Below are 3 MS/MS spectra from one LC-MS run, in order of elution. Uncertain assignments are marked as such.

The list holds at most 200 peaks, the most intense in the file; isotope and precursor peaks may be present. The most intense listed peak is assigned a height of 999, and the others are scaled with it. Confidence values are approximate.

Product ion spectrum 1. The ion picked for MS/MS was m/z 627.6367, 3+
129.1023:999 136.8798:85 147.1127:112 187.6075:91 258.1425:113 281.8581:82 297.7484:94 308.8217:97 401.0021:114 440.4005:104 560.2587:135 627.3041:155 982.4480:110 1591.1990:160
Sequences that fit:
  KLAMMWHPDKHNDEK selected as M+1	60%
Identified fragments: y1 147.1127, y8 982.4480, y9++ 560.2587, y1-H2O 129.1023, y2-H2O 258.1425, precursor+++ 627.3041

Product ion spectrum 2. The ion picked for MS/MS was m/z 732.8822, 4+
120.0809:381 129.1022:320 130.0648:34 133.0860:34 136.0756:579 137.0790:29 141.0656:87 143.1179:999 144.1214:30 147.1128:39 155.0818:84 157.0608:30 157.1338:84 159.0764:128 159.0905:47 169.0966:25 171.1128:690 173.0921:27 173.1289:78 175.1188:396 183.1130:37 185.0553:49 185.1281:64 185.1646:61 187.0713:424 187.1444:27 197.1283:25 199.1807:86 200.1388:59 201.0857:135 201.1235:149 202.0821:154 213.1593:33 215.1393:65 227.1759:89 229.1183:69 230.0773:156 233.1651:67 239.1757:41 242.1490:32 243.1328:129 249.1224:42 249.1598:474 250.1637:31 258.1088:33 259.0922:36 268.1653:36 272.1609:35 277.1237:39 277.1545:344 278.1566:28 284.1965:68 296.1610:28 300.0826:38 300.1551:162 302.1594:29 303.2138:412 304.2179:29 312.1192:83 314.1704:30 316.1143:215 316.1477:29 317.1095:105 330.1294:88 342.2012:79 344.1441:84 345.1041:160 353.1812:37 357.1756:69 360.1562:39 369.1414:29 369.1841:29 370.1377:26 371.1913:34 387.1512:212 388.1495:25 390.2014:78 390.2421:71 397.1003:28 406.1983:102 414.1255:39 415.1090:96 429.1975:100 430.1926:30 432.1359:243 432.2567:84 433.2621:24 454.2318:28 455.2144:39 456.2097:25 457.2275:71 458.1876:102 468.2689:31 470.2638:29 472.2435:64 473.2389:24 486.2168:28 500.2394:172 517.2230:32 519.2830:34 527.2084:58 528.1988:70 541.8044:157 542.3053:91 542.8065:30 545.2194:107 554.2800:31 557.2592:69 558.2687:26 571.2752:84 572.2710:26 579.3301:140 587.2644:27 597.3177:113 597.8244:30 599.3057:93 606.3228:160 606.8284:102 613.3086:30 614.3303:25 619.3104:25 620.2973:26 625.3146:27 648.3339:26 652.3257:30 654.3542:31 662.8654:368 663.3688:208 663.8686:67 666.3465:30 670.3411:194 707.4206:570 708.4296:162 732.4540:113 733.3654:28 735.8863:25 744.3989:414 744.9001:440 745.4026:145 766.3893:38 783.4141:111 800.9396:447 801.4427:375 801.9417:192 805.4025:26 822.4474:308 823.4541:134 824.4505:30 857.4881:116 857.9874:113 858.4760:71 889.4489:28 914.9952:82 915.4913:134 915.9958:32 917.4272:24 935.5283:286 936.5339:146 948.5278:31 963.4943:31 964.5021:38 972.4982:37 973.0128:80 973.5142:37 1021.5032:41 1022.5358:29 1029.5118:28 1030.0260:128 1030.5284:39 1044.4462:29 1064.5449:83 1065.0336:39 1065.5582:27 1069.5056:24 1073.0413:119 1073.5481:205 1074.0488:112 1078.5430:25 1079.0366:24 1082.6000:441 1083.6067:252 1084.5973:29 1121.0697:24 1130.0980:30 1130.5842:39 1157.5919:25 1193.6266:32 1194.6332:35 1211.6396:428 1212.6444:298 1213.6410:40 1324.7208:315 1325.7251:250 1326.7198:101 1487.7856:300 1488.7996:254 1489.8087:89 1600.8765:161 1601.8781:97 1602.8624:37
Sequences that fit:
  AVIGEEALSNDDILYLEFLDKFEKR selected as M+1	85%
  AVIGEEALSN[Deamidated]DDILYLEFLDKFEKR	15%
Modified residues: none; Formula: C133H207N31O43; Bonds covered: 20 of 24; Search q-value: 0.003; Protein match: V-type proton ATPase subunit B (VAPB, Q25691)
Identified fragments (top candidate): y1 175.1188, y2 303.2138, y3 432.2567, y4 579.3301, y5 707.4206, y6 822.4474, y7 935.5283, y7++ 468.2689, y8 1082.6000, y8++ 541.8044, y9 1211.6396, y9++ 606.3228, y10 1324.7208, y10++ 662.8654, y11 1487.7856, y11++ 744.3989, y12 1600.8765, y12++ 800.9396, y13++ 857.4881, y14++ 914.9952, y17++ 1073.0413, b2 171.1128, b3 284.1965, b5 470.2638, b6 599.3057, b7 670.3411, y9-H2O 1193.6266, y9-H2O++ 597.3177, y10-NH3++ 654.3542, y11-NH3++ 735.8863, y15-H2O++ 963.4943, y18-NH3++ 1121.0697, b7-H2O 652.3257, a2 143.1179, AL-CO internal 157.1338, GE-CO internal 159.0764, EA-CO internal 173.0921, LS-CO internal 173.1289, LS-H2O internal 183.1130, AL internal 185.1281, VI-CO internal 185.1646, GE internal 187.0713, IL-CO internal 199.1807, EA internal 201.0857, LS internal 201.1235, SN internal 202.0821, VI internal 213.1593, LE-CO internal 215.1393, IL internal 227.1759, DI internal 229.1183, ND internal 230.0773, LE internal 243.1328, LY-CO internal 249.1598, EE internal 259.0922, ALS internal 272.1609, LY internal 277.1545, EAL-H2O internal 296.1610, IGE internal 300.1551, EEA-H2O internal 312.1192, EAL internal 314.1704, GEE internal 316.1143, SND internal 317.1095, EEA internal 330.1294, DIL internal 342.2012, DDI internal 344.1441, NDD internal 345.1041, GEEA internal 387.1512, LEF internal 390.2014, YLE internal 406.1983, IGEE internal 429.1975, LSND internal 430.1926, SNDD internal 432.1359, DDIL internal 457.2275, NDDI internal 458.1876, LYLE internal 519.2830, F immonium 120.0809, Y immonium 136.0756, Y immonium 13C 137.0790, a2 13C 144.1214, LY-CO internal 13C 250.1637, LY internal 13C 278.1566, y2 13C 304.2179, y3 13C 433.2621, y8++ 13C 542.3053, y8++ 13C2 542.8065, y9-H2O++ 13C 597.8244, y9++ 13C 606.8284, y10++ 13C 663.3688, y10++ 13C2 663.8686, y5 13C 708.4296, y11++ 13C 744.9001, y11++ 13C2 745.4026, y12++ 13C 801.4427, y12++ 13C2 801.9417, y6 13C 823.4541, y6 13C2 824.4505, y13++ 13C 857.9874, y14++ 13C 915.4913, y14++ 13C2 915.9958, y7 13C 936.5339, y17++ 13C 1073.5481, y17++ 13C2 1074.0488, y8 13C 1083.6067, y9-H2O 13C 1194.6332, y9 13C 1212.6444, y9 13C2 1213.6410, y10 13C 1325.7251, y10 13C2 1326.7198, y11 13C 1488.7996, y11 13C2 1489.8087, y12 13C 1601.8781

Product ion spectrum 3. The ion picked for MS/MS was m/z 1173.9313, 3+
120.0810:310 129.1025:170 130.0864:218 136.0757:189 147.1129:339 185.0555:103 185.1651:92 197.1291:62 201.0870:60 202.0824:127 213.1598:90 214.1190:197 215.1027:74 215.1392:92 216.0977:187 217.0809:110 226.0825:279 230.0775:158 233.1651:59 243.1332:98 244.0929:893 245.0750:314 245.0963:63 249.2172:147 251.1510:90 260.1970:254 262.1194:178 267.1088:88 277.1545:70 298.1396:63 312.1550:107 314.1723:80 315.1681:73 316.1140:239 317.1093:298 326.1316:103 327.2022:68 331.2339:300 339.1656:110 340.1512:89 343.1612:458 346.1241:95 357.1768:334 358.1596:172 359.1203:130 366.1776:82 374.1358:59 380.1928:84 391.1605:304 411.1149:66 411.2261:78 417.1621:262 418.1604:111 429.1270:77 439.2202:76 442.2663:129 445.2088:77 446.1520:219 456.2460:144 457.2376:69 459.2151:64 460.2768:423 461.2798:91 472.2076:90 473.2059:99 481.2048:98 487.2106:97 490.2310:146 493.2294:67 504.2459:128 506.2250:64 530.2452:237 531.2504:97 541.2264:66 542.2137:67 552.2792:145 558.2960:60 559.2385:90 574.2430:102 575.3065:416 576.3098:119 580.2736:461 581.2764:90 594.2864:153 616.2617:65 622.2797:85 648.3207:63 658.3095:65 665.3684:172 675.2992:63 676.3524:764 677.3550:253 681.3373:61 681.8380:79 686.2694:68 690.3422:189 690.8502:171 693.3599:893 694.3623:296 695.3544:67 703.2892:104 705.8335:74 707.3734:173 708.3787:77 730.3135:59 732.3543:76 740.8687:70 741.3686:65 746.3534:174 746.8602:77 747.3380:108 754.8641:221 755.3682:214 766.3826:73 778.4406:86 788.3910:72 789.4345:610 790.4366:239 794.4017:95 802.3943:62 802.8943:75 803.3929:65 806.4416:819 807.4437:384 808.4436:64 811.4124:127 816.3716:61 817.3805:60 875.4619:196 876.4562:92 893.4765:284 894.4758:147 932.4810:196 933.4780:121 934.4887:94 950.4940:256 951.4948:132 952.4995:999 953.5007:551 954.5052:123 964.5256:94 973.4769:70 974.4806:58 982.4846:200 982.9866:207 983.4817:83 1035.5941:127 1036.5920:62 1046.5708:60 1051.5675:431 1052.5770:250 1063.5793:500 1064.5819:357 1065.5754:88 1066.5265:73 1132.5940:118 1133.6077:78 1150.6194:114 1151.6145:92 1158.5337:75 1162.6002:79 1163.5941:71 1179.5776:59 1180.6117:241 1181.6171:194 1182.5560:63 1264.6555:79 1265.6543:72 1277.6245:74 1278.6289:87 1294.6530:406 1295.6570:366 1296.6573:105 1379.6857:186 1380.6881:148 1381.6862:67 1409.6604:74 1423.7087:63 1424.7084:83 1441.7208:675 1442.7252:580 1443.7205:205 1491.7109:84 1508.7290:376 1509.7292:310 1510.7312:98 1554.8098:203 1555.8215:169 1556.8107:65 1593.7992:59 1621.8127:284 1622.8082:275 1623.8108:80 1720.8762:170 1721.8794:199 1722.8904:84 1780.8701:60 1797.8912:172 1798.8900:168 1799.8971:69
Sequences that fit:
  VDVEHLLSGLSNDELVNEIFNEVYLTDEAIK selected as M+2	99%
Modified residues: none; Formula: C156H245N37O55; Bonds covered: 27 of 30; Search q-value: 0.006; Protein match: Heat shock protein 101 (PF3D7_1116800, Q8IIJ8)
Identified fragments: y1 147.1129, y2 260.1970, y3 331.2339, y4 460.2768, y5 575.3065, y6 676.3524, y7 789.4345, y8 952.4995, y9 1051.5675, y10 1180.6117, y11 1294.6530, y12 1441.7208, y13 1554.8098, y15 1797.8912, b2 215.1027, b3 314.1723, b5 580.2736, b6 693.3599, b7 806.4416, b8 893.4765, b9 950.4940, b10 1063.5793, b11 1150.6194, b12 1264.6555, b13 1379.6857, b13++ 690.3422, b14 1508.7290, b14++ 754.8641, b15 1621.8127, b15++ 811.4124, b16 1720.8762, b18++ 982.4846, y1-H2O 129.1025, y1-NH3 130.0864, y4-H2O 442.2663, y10-H2O 1162.6002, y11-NH3 1277.6245, y12-H2O 1423.7087, y12-NH3 1424.7084, y15-NH3 1780.8701, y28-H2O++ 1593.7992, b8-H2O 875.4619, b9-H2O 932.4810, b11-H2O 1132.5940, b13-H2O++ 681.3373, b13-NH3++ 681.8380, b14-NH3 1491.7109, b14-NH3++ 746.3534, b15-NH3++ 802.8943, b18-H2O++ 973.4769, a5 552.2792, LV-CO internal 185.1651, LT-H2O internal 197.1291, EA internal 201.0870, SN internal 202.0824, LV internal 213.1598, VN internal 214.1190, LT internal 215.1392, NE-CO internal 216.0977, TD internal 217.0809, NE-H2O internal 226.0825, ND internal 230.0775, EL internal 243.1332, NE internal 244.0929, DE internal 245.0750, HL internal 251.1510, FN internal 262.1194, EH internal 267.1088, YL internal 277.1545, LSN internal 315.1681, DEA internal 316.1140, SND internal 317.1093, LVN internal 327.2022, NEI-H2O internal 339.1656, DEL-H2O internal 340.1512, VNE internal 343.1612, TDE internal 346.1241, NEI internal 357.1768, DEL internal 358.1596, NDE internal 359.1203, VEH internal 366.1776, EHL internal 380.1928, FNE internal 391.1605, TDEA internal 417.1621, SNDE internal 446.1520, ELVN internal 456.2460, NDEL internal 472.2076, DVEH internal 481.2048, FNEV internal 490.2310, YLTD internal 493.2294, NEIF internal 504.2459, NEVY internal 506.2250, F immonium 120.0810, Y immonium 136.0757, NE internal 13C 245.0963, y4 13C 461.2798, y5 13C 576.3098, b5 13C 581.2764, y6 13C 677.3550, b13++ 13C 690.8502, b6 13C 694.3623, b14-NH3++ 13C 746.8602, b14++ 13C 755.3682, y7 13C 790.4366, b15-NH3++ 13C 803.3929, b7 13C 807.4437, b7 13C2 808.4436, b8 13C 894.4758, b9-H2O 13C 933.4780, b9-H2O 13C2 934.4887, b9 13C 951.4948, y8 13C 953.5007, y8 13C2 954.5052, b18++ 13C 982.9866, b18++ 13C2 983.4817, y9 13C 1052.5770, b10 13C 1064.5819, b11 13C 1151.6145, y10-H2O 13C 1163.5941, y10 13C 1181.6171, b12 13C 1265.6543, y11-NH3 13C 1278.6289, y11 13C 1295.6570, y11 13C2 1296.6573, b13 13C 1380.6881, b13 13C2 1381.6862, y12 13C 1442.7252, y12 13C2 1443.7205, b14 13C 1509.7292, b14 13C2 1510.7312, y13 13C 1555.8215, b15 13C 1622.8082, b15 13C2 1623.8108, b16 13C 1721.8794, b16 13C2 1722.8904, y15 13C 1798.8900, y15 13C2 1799.8971

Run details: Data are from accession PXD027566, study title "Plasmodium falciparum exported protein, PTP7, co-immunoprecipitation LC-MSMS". The sample comes from Plasmodium falciparum 3D7. Sample conditions: material: infected red blood cells, mid-trophozoite stage; genotype: PTP7-GFP endogenous tag; treatment: GFP-Trap pull-down of PTP7-GFP; time: mid-trophozoite stage; medium: RPMI 1640 with human serum and AlbuMAX II, human red blood cells; extract: co-immunoprecipitation eluate (GFP-Trap). Protease used: trypsin. Instrument = Q Exactive HF.